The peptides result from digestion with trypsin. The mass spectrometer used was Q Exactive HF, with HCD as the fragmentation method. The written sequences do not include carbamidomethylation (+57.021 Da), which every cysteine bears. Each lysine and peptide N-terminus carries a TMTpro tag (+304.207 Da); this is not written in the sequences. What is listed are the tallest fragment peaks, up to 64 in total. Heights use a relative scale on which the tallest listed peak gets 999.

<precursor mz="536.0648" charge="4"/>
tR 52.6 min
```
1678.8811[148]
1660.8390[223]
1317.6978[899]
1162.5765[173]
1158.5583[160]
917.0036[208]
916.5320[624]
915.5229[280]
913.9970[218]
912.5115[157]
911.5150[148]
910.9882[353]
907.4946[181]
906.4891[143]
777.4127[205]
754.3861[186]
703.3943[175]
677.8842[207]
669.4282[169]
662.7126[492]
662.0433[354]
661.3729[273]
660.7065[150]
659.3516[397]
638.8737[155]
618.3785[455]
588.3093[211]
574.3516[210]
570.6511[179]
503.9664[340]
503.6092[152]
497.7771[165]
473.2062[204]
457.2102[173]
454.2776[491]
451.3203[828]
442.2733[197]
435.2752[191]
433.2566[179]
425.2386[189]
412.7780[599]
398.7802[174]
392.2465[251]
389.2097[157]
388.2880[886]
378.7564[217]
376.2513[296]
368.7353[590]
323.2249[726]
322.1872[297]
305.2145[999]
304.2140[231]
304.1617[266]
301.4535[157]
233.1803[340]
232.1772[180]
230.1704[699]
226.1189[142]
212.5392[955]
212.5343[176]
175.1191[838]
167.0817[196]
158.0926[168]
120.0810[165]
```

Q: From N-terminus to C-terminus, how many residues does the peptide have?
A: 10 residues.

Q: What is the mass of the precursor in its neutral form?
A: The m/z less the proton mass (1.00728), all multiplied by 4, is 2140.230 Da.

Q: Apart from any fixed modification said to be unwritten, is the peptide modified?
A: No, there is none to report.

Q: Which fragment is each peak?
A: 451.3203 y1, 304.2140 y2 2+, 368.7353 y3 2+, 433.2566 y4 2+, 497.7771 y5 2+, 1317.6978 y8, 659.3516 y8 2+, 392.2465 b1, 412.7780 b2 2+, 574.3516 b5 2+, 638.8737 b6 2+, 703.3943 b7 2+, 305.2145 intact tag

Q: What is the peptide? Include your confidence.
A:
1. SKPPEEEERK - near certain

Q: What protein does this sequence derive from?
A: Integrator complex subunit 13 (IntS13, Q8QZV7), residues 562 to 571.

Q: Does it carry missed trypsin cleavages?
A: 1 skipped, after R9.

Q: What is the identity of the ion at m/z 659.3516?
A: For m/z 659.3516, the assignment is y8 2+: the last 8 residues (PPEEEERK), charge 2+.

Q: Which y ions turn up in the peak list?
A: y1, y2, y3, y4, y5 and y8.